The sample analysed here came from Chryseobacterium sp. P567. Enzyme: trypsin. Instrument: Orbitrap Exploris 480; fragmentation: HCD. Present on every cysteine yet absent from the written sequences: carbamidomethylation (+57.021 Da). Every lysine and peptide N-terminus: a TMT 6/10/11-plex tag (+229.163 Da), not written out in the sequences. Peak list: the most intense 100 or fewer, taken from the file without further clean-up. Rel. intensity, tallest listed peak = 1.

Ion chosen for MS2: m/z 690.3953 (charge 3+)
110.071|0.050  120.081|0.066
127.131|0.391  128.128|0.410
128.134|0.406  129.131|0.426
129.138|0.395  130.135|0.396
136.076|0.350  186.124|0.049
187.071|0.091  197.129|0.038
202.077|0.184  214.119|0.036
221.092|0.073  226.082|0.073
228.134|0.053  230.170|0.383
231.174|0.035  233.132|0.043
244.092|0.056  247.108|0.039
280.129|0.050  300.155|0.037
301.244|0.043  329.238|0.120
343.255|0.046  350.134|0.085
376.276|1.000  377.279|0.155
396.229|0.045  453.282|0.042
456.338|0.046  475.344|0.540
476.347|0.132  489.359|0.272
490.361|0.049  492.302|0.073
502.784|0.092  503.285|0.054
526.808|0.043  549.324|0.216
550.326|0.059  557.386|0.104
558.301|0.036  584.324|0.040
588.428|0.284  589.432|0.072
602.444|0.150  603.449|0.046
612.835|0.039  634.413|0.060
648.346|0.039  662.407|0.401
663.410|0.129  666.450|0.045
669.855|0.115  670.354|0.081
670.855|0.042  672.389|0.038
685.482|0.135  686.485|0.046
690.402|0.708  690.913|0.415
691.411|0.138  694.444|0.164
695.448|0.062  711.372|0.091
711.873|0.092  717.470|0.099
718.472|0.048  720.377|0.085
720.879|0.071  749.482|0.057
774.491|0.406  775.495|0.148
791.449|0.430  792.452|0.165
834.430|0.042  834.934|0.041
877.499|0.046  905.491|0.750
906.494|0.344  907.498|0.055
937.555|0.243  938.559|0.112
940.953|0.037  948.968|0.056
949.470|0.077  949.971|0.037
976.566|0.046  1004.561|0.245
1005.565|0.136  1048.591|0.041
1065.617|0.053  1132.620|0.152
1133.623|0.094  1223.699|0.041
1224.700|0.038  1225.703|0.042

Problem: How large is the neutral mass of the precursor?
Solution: 2068.164 Da, found by subtracting 1.00728 from the m/z and multiplying the difference by 3.

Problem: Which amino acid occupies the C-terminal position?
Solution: Lysine (K).

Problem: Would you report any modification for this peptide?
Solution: No, there is none to report.

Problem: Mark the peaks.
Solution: 127.131 tag reporter | 128.128 tag reporter | 128.134 tag reporter | 129.131 tag reporter | 129.138 tag reporter | 130.135 tag reporter | 136.076 Imm-Y | 186.124 int. NV-CO | 187.071 int. GE | 214.119 int. NV | 221.092 int. YG | 226.082 int. EN-H2O | 228.134 int. VQ | 230.170 intact tag | 231.174 intact tag iso1 | 244.092 int. EN | 300.155 int. GLE | 301.244 a1 | 329.238 b1 | 350.134 int. YGE | 376.276 y1 | 377.279 y1 iso1 | 475.344 y2 | 476.347 y2 iso1 | 492.302 b2 | 549.324 b3 | 550.326 b3 iso1 | 588.428 y3 | 589.432 y3 iso1 | 634.413 a4 | 662.407 b4 | 663.410 b4 iso1 | 717.470 y4 | 718.472 y4 iso1 | 774.491 y5 | 775.495 y5 iso1 | 791.449 b5 | 792.452 b5 iso1 | 877.499 a6 | 905.491 b6 | 906.494 b6 iso1 | 907.498 b6 iso2 | 937.555 y6 | 938.559 y6 iso1 | 976.566 a7 | 1004.561 b7 | 1005.565 b7 iso1 | 1048.591 y7-NH3 | 1065.617 y7 | 1132.620 b8 | 1133.623 b8 iso1

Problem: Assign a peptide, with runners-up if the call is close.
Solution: VYGLENVQYGELVK
Posterior probability: 99%